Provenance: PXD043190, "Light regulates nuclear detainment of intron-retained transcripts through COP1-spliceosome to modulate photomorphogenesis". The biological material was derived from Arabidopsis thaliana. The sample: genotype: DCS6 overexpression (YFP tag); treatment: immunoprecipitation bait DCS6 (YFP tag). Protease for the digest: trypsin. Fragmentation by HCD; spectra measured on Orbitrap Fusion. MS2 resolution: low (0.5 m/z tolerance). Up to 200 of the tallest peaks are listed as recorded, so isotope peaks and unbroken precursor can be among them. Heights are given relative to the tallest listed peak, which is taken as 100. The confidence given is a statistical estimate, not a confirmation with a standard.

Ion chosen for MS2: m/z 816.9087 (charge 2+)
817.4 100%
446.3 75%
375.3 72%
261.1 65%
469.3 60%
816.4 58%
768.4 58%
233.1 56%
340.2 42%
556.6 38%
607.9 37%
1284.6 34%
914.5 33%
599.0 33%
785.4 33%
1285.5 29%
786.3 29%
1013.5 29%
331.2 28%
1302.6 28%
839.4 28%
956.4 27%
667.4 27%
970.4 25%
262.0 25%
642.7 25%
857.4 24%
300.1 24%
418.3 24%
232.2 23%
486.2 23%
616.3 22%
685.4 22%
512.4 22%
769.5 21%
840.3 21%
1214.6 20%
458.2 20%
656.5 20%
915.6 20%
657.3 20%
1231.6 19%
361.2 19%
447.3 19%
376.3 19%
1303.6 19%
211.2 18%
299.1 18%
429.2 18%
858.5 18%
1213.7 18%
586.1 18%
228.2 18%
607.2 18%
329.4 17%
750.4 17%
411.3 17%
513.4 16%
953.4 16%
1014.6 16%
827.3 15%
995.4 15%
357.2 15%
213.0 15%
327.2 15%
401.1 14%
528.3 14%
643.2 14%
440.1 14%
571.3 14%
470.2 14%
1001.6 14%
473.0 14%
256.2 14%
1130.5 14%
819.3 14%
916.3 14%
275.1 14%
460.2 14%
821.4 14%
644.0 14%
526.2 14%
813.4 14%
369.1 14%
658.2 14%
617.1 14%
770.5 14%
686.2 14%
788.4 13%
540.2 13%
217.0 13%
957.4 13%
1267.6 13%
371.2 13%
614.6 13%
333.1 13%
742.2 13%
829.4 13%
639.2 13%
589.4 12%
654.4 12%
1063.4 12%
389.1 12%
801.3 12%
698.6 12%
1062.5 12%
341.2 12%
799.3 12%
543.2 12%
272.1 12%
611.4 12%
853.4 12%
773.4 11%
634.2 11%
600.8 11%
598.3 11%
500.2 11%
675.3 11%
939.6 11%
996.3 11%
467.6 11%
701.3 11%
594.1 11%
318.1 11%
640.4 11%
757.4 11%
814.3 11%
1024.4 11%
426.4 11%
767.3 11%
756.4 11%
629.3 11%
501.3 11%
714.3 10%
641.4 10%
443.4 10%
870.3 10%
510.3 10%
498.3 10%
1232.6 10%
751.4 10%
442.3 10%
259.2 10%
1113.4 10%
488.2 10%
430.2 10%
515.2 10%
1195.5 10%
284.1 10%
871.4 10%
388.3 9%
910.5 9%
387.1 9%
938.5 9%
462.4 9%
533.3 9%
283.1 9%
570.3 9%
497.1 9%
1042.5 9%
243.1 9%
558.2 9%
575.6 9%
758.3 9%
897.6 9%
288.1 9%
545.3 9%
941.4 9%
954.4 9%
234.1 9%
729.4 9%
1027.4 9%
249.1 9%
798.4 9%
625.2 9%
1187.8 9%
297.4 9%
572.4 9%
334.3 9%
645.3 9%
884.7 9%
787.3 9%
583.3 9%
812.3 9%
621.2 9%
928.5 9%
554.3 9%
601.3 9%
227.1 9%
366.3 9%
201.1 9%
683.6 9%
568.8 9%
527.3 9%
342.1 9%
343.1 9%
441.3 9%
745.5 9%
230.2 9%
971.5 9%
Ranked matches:
1. LFNAPLEESETAVGVG, 0.99
Theoretical neutral mass: 1631.8043 Da | Share of listed intensity explained: 24% | Cleavages seen: 11 of 15 | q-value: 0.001 | From protein: Glutamate decarboxylase 2 (GAD2, Q42472) | Neutral mass: 1631.803 Da | Termini: one end was not made by the enzyme
Explained peaks: y3 232.2, y4 331.2, b2 261.1, b3 375.3, b4 446.3, b6 656.5, b7 785.4, b8 914.5, b9 1001.6, b10 1130.5, b11 1231.6, b12 1302.6, b3-H2O 357.2, b4-NH3 429.2, b5-NH3 526.2, b7-NH3 768.4, b11-NH3 1214.6, b12-H2O 1284.6, a2 233.1, a4 418.3, b3+i 376.3, b4+i 447.3, b7-NH3+i 769.5, b8+i 915.6, b11+i 1232.6, b12-H2O+i 1285.5, b12+i 1303.6